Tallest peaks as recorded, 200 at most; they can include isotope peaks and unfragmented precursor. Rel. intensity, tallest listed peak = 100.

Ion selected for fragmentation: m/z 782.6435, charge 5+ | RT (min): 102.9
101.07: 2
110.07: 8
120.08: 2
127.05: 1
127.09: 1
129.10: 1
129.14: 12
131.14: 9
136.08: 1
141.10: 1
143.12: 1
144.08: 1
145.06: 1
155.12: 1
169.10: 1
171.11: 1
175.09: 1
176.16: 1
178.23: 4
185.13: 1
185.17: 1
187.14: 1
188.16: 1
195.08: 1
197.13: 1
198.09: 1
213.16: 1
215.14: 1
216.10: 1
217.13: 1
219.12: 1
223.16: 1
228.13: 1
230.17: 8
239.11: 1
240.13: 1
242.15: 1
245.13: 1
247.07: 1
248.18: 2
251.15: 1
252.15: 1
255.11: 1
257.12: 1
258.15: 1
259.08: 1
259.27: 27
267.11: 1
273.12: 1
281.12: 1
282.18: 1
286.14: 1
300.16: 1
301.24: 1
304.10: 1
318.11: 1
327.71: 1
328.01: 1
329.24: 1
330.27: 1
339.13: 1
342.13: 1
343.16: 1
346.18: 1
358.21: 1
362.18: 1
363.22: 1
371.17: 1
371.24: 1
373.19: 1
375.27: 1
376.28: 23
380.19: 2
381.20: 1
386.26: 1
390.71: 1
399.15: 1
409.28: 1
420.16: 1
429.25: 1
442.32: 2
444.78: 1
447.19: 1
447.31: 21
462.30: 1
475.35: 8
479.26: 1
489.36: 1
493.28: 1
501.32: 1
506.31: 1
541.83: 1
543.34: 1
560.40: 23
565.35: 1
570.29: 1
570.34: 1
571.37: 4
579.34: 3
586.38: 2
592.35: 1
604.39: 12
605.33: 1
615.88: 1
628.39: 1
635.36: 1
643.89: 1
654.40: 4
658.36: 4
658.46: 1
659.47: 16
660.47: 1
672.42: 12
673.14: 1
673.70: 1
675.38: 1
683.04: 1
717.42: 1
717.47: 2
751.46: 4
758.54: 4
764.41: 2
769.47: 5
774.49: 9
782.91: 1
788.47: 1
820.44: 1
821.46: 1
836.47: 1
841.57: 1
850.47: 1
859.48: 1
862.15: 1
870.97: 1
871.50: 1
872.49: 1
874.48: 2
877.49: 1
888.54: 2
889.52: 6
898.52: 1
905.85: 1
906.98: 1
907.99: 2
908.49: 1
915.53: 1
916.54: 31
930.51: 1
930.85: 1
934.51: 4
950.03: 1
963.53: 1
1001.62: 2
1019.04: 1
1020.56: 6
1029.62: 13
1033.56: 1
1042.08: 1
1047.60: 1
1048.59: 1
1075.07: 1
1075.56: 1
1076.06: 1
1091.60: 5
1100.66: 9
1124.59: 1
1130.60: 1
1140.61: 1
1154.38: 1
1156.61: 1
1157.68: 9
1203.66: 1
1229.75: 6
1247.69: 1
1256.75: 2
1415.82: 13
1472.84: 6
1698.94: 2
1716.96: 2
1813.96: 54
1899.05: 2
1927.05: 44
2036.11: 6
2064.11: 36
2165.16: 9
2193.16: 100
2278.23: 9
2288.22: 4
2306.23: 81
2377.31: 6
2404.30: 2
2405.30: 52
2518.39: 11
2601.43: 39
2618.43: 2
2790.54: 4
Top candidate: [TMT6plex]-EAIDTLK[TMT6plex]GEGPEDLHELVLTLGSQM[Oxidation]VVLAK[TMT6plex]
Est. probability: 0.99
Mods: a TMT 6/10/11-plex tag on the N-terminus, a TMT 6/10/11-plex tag on K7, oxidation on M25 and a TMT 6/10/11-plex tag on K30
Elemental formula: C165[13C]12H297N38[15N]3O54S
Calculated monoisotopic mass: 3908.1789 Da
Intensity explained: 71%
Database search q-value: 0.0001
Source protein: Pyrimidine-nucleoside phosphorylase (pdp, P39142)
Position in protein: 255-284
Measured neutral mass: 3908.181 Da
Order taken from the database: E1-I3, T5-L6, P11-E12, T20-G22, S23-M25
Ion assignments: 101.07 is immonium Q; 110.07 is immonium H; 127.05 is internal-GS-H2O; 129.14 is reporter; 131.14 is reporter; 143.12 is internal-LG-CO; 145.06 is internal-GS; 171.11 is internal-LG; 185.13 is internal-AI; 185.17 is internal-LV-CO; 187.14 is internal-TL-CO; 197.13 is internal-TL-H2O; 198.09 is internal-SQ-H2O; 213.16 is internal-LV; 215.14 is internal-TL; 216.10 is internal-SQ; 223.16 is internal-LH-CO; 230.17 is tag ion; 239.11 is internal-HE-CO; 240.13 is internal-LGS-H2O; 251.15 is internal-LH; 252.15 is internal-LH isotope; 255.11 is internal-GSQ-H2O; 258.15 is internal-LGS; 267.11 is internal-HE; 273.12 is internal-GSQ; 300.16 is internal-AID; 342.13 is internal-PED; 346.18 is internal-M[Oxidation]VV; 362.18 is internal-LHE-H2O; 376.28 is y1; 380.19 is internal-LHE; 381.20 is internal-LHE isotope; 399.15 is internal-GPED; 420.16 is internal-GSQM[Oxidation]; 444.78 is y6-NH3 2+; 447.31 is y2; 479.26 is internal-HELV; 493.28 is internal-LHEL; 543.34 is b3; 560.40 is y3; 643.89 is b8 2+; 658.36 is b4; 659.47 is y4; 660.47 is y4 isotope; 758.54 is y5; 841.57 is y6-CH4SO; 872.49 is b6; 888.54 is y6-NH3; 930.51 is b22 3+; 930.85 is b22 3+ isotope; 1229.75 is b7; 1247.69 is y21 2+; 1415.82 is b9; 1472.84 is b10; 1698.94 is b12; 1813.96 is b13; 1899.05 is a14; 1927.05 is b14; 2036.11 is a15; 2064.11 is b15; 2165.16 is a16; 2193.16 is b16; 2278.23 is a17; 2288.22 is b17-H2O; 2306.23 is b17; 2377.31 is a18; 2405.30 is b18; 2518.39 is b19; 2601.43 is b20-H2O
Looks chimeric with: [TMT6plex]-VIETPFIAGVAMDGIEVK[TMT6plex] (3+), giving 442.32 is b2; 475.35 is y2; 571.37 is b3; 604.39 is y3; 672.42 is b4; 717.47 is y4; 769.47 is b5; 774.49 is y5; 889.52 is y6; 916.54 is b6; 1020.56 is y7; 1029.62 is b7; 1091.60 is y8; 1100.66 is b8; 1157.68 is b9; 1256.75 is b10

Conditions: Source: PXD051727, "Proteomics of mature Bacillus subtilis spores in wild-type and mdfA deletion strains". Species sampled: Bacillus subtilis PY79. The sample: strain: PY79; material: mature spores; extract: high pH reversed-phase peptide fraction; fraction: 5. Proteolysis was carried out with trypsin. Mass spectrometer used: Orbitrap Fusion.